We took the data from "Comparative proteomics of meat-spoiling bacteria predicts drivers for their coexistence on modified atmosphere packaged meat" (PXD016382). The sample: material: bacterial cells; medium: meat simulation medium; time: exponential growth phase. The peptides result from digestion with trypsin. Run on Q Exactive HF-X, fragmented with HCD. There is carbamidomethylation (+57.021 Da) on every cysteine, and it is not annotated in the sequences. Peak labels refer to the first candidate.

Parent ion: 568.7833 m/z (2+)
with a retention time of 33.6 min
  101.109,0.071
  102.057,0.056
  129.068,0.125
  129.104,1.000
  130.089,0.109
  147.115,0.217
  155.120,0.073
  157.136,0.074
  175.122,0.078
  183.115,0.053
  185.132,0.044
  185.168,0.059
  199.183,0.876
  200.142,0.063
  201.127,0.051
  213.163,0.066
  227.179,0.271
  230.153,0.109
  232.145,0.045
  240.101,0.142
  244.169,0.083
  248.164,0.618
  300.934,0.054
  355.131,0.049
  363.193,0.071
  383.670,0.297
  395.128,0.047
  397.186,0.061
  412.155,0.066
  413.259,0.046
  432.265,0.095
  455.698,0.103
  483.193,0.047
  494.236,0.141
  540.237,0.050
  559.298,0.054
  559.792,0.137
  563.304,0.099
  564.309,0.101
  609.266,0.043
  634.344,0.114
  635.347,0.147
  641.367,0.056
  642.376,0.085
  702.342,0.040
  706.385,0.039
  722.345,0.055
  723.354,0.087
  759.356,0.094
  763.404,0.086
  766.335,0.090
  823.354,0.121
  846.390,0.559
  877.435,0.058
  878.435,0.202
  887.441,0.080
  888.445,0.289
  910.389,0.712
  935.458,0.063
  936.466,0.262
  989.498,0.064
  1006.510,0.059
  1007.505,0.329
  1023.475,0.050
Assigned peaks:
199.183 a2
910.389 y8
846.390 y8-CH4SO
383.670 y6 2+
227.179 b2
823.354 y7
455.698 y8 2+
759.356 y7-CH4SO
766.335 y6
175.122 y1
102.057 E immonium
540.237 y4
1023.475 y9
ID: IISGPEMM(+15.99)SR, 50%; IISGPEM(+15.99)MSR, 45%
Protein: Ribonuclease J (rnjB, A0A1D2KR52) | Organism: Brochothrix thermosphacta | Observed mass: 1135.552 Da
Likely interfering peptide: KAGGVLDMDTK, 2+, precursor 567.80. Ions: y1 147.115, b2 200.142, y2 248.164, y3 363.193, b5 413.259, y4 494.236, y5 609.266, b7 641.367, y6 722.345, b9 887.441, y9 935.458